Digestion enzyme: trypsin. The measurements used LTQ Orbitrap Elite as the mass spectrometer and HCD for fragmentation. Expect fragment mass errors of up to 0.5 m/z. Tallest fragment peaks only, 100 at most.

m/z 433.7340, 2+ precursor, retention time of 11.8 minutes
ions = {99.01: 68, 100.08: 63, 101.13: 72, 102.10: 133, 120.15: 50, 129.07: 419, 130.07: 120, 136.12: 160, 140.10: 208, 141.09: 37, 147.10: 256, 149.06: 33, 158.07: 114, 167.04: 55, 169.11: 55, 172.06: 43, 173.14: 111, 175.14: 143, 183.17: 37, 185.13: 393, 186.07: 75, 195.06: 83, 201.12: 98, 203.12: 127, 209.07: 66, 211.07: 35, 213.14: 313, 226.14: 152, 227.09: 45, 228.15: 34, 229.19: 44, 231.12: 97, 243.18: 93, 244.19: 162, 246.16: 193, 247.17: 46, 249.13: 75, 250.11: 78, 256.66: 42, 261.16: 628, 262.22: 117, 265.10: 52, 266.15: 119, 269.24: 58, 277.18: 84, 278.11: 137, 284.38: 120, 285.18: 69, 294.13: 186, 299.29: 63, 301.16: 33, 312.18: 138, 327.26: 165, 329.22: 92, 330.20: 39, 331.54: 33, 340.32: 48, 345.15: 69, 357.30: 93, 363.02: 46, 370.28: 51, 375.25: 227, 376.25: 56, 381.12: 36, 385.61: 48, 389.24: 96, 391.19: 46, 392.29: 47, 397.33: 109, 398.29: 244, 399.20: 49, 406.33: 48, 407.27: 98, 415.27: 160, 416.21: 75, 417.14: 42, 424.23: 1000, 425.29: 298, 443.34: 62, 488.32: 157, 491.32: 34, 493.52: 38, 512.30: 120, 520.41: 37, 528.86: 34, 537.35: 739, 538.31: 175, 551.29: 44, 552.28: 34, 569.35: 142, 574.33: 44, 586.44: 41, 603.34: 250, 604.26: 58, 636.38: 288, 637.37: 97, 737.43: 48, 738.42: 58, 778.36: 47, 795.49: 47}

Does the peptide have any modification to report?
Modifications to report: none.

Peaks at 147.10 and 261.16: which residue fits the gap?
The step is 114.06; asparagine (N) has residue mass 114.04 and matches it.

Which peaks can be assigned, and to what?
y1 +K: 147.10
y2 +N: 261.16
y3 +Y: 424.23
y4 +I: 537.35
y5 +V: 636.38
y6 +T: 737.43
b2 +ET: 231.12
b3 +V: 330.20
b4 +I: 443.34
y1-H2O: 129.07
y2-H2O: 243.18
b2-H2O: 213.14
b3-H2O: 312.18
a1: 102.10
a2: 203.12
a4: 415.27
Y immonium: 136.12
y4+i: 538.31
y5+i: 637.37

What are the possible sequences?
ETVIYNK
Conf.: 0.99

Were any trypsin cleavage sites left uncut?
None present.

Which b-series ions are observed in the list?
b2, b3 and b4.

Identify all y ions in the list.
y1, y2, y3, y4, y5 and y6.

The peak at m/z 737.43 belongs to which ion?
The signal at m/z 737.43 corresponds to y6, namely the last 6 residues (TVIYNK), charge 1+.